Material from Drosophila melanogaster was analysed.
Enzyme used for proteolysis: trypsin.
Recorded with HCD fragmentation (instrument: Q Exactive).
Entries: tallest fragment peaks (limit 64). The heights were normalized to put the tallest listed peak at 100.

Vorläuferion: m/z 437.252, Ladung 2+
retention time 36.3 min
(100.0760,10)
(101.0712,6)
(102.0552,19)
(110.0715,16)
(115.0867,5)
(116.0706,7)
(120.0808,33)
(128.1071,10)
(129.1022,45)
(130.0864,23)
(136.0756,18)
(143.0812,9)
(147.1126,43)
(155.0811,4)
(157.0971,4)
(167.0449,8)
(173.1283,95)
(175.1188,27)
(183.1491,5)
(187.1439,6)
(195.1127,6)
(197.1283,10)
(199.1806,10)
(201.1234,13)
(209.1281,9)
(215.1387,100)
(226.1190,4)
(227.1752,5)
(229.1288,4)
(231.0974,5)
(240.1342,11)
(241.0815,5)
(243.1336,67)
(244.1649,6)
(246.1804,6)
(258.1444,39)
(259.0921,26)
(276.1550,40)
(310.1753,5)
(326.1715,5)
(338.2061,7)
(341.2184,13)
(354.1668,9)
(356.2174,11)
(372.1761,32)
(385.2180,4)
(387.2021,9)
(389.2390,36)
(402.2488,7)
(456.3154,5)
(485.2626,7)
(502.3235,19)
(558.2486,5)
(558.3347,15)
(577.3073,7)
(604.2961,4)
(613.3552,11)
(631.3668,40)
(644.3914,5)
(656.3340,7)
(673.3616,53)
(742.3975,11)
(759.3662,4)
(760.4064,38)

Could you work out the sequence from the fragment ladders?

The 2+ precursor ion, m/z 437.252, has neutral mass 872.489 Da.

Stepping through the y ions from the C-terminus, beginning from water plus a proton (19.018):
y1 147.1126: +128.0948 = K
y2 276.1550: +129.0424 = E
y3 389.2390: +113.0840 = L/I
y4 502.3235: +113.0845 = L/I
y5 631.3668: +129.0433 = E
y6 760.4064: +129.0396 = E
Remaining mass between the last y ion and MH+: 113.09 = L/I

b series, read from the N-terminus, starting from a proton (1.007):
b2 243.1336: +242.1263 = perhaps E + L/I, or K + N (order unknown)
b3 372.1761: +129.0425 = E
b4 485.2626: +113.0865 = L/I
(MH+ - H2O) less the final b ion: 370.22 = a gap that this step does not resolve

The matched sequence, LEEIIEK, has a theoretical mass of 872.485 Da. These steps cannot tell L from I.

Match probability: 99%
Ions assigned: [(102.0552, "immonium E"), (129.1022, "y1-H2O"), (130.0864, "y1-NH3"), (147.1126, "y1"), (199.1806, "internal II-CO"), (215.1387, "a2"), (227.1752, "internal II"), (231.0974, "internal EE-CO"), (241.0815, "internal EE-H2O"), (243.1336, "b2"), (258.1444, "y2-H2O"), (259.0921, "internal EE"), (276.1550, "y2"), (338.2061, "internal EII-H2O"), (354.1668, "b3-H2O"), (356.2174, "internal EII"), (372.1761, "b3"), (389.2390, "y3"), (485.2626, "b4"), (502.3235, "y4"), (613.3552, "y5-H2O"), (631.3668, "y5"), (742.3975, "y6-H2O"), (760.4064, "y6")]